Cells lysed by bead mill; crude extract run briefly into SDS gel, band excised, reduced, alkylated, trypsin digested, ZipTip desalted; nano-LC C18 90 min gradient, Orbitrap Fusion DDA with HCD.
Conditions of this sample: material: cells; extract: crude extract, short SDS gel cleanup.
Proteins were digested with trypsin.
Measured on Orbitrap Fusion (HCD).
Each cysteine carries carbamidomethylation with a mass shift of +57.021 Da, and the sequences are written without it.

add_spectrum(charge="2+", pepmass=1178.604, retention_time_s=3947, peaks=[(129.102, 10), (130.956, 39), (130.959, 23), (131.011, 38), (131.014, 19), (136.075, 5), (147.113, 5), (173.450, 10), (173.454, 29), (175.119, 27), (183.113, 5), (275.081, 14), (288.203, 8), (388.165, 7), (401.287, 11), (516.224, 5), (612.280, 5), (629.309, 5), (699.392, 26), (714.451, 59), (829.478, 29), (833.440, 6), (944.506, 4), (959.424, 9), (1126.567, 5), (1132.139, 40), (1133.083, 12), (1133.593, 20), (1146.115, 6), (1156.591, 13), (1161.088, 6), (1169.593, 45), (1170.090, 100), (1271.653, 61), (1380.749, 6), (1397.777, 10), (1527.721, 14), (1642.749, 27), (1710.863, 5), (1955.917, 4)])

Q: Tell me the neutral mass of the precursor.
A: Take the m/z, subtract 1.00728, multiply what remains by 2, and you get 2355.193 Da.

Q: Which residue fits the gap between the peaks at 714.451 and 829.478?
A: Taking the difference yields 115.027, in agreement with aspartate (D), residue mass 115.027.

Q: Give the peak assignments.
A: 175.119 -> y1+, 288.203 -> y2+, 401.287 -> y3+, 714.451 -> y6+, 829.478 -> y7+, 944.506 -> y8+, 1397.777 -> y12+, 699.392 -> y12++, 275.081 -> b2+, 388.165 -> b3+, 516.224 -> b4+, 629.309 -> b5+, 959.424 -> b9+, 1527.721 -> b14+, 1642.749 -> b15+, 1955.917 -> b18+, 1380.749 -> y12-NH3+, 1710.863 -> y16-NH3+, 612.280 -> b5-NH3+, 1169.593 -> p-H2O++, 1170.090 -> p-NH3++

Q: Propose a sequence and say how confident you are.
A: {"CNIQLSGGEPTVRDDLAEIIR": 0.99}

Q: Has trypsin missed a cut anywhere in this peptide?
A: The sequence shows 1: after R13.